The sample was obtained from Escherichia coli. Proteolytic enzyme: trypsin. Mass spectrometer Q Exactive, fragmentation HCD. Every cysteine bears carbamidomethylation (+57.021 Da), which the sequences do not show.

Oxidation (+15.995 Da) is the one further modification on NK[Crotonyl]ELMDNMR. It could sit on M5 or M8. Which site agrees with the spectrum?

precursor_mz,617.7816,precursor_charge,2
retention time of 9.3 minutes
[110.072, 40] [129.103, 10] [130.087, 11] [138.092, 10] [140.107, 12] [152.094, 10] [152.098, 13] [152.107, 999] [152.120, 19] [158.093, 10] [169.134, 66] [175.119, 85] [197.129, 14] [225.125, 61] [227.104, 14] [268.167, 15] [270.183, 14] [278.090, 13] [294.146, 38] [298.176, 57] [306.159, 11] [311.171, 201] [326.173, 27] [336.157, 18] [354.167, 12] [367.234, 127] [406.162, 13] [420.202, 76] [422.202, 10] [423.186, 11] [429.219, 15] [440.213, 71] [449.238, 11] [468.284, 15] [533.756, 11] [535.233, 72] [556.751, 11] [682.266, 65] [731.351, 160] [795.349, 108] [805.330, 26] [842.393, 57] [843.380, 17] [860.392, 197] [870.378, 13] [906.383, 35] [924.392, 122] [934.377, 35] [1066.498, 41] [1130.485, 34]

site: M5 | peptide: NK[Crotonyl]ELM[Oxidation]DNMR. Checked against y2 at 306.159, y3 at 420.202 and y4 at 535.233: M5 fits, no fit for M8.

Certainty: confident
Marked peaks: y1-NH3 = 158.093 | y1 = 175.119 | b2-NH3 = 294.146 | y2 = 306.159 | b2 = 311.171 | y3 = 420.202 | b3-H2O = 422.202 | b3-NH3 = 423.186 | b3 = 440.213 | y4 = 535.233 | y5 = 682.266 | y6-CH4SO = 731.351 | y6 = 795.349 | y7-CH4SO = 860.392 | y7-H2O = 906.383 | y7 = 924.392